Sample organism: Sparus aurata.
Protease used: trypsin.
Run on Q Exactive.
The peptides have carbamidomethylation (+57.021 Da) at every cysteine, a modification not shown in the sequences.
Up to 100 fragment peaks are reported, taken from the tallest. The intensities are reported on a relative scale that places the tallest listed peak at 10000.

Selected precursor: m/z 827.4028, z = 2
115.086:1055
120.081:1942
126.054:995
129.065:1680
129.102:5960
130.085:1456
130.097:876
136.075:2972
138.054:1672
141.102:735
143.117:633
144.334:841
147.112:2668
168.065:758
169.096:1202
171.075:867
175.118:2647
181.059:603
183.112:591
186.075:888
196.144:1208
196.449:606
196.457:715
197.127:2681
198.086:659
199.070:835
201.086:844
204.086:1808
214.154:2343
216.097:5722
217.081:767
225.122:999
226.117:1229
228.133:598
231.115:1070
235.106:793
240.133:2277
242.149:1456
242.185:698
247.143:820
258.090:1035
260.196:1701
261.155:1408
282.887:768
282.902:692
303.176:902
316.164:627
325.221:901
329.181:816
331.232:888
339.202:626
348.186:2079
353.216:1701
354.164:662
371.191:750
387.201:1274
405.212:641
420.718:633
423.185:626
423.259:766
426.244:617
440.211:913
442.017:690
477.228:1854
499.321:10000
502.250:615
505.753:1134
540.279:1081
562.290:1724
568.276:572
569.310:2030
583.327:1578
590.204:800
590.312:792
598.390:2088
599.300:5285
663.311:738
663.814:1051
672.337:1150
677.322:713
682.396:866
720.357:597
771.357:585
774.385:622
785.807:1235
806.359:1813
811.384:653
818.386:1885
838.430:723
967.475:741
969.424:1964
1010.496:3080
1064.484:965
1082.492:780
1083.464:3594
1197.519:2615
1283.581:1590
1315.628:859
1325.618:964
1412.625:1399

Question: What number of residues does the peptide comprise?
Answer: It contains 14 residues.

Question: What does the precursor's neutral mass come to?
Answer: It is 1652.791 Da, since (m/z − 1.00728) × 2 gives that value.

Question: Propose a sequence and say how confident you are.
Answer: TNLKDDETFIESNK (99%)

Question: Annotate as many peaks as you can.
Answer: {"147.112": "y1", "261.155": "y2", "348.186": "y3", "477.228": "y4", "590.312": "y5", "838.430": "y7", "967.475": "y8", "1082.492": "y9", "1197.519": "y10", "1325.618": "y11", "663.311": "y11^2", "216.097": "b2", "329.181": "b3", "1064.484": "b9", "129.102": "y1-H2O", "130.085": "y1-NH3", "720.357": "y6-NH3", "198.086": "b2-H2O", "199.070": "b2-NH3", "818.386": "precursor-H2O^2", "120.081": "immonium F", "663.814": "y11^2+i"}

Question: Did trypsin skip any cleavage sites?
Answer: 1 missed: after K4.

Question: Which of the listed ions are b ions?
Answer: b2, b3 and b9.

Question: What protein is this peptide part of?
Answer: Hephaestin (CP, A0A671YT73), residues 946 to 959.